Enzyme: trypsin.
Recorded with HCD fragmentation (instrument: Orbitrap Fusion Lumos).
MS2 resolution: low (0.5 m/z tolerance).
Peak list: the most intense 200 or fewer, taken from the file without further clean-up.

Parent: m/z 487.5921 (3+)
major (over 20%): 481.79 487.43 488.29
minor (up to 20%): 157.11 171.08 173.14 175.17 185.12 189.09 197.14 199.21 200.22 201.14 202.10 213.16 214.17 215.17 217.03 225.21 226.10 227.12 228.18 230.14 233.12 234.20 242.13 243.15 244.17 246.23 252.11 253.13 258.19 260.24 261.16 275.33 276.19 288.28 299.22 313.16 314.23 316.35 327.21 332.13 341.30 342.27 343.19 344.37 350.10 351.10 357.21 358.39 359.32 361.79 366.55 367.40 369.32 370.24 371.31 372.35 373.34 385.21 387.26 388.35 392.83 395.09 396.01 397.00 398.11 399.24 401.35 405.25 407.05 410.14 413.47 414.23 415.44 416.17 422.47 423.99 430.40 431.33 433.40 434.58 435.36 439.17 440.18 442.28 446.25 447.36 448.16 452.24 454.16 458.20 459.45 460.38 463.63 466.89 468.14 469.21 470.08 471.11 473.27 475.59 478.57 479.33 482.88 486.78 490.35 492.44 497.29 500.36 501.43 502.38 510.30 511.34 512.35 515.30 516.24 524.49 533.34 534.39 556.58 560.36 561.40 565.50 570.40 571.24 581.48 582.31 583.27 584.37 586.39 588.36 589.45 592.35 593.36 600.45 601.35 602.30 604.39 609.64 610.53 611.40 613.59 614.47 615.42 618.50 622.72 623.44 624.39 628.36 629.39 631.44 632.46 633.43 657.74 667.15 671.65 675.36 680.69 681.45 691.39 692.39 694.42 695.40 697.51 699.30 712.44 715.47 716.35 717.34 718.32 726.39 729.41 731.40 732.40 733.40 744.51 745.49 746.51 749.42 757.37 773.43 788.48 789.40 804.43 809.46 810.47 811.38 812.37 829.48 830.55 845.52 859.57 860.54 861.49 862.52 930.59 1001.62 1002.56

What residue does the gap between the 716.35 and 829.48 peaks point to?
The match is leucine or isoleucine (L/I): gap 113.13, residue mass 113.08.

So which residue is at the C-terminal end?
Lysine, i.e. K.

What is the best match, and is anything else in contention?
* TDDKAANLVKEEK [99%]

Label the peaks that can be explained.
481.79 prec-H2O 3+; 632.46 y5; 533.34 y4; 680.69 y12 2+; 501.43 y9 2+; 415.44 b8 2+; 622.72 y11 2+; 565.50 y10 2+; 454.16 y12 3+; 716.35 b7; 276.19 y2; 829.48 b8; 859.57 y7; 633.43 y5 M+1; 534.39 y4 M+1; 602.30 b6; 217.03 b2; 405.25 y3; 717.34 b7 M+1; 930.59 y8; 1001.62 y9; 332.13 b3; 860.54 y7 M+1; 830.55 b8 M+1

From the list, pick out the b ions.
b2, b3, b6, b7 and b8.

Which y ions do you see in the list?
y2, y3, y4, y5, y7, y8, y9, y10, y11 and y12.

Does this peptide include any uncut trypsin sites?
Missed after K4 and K10; count 2.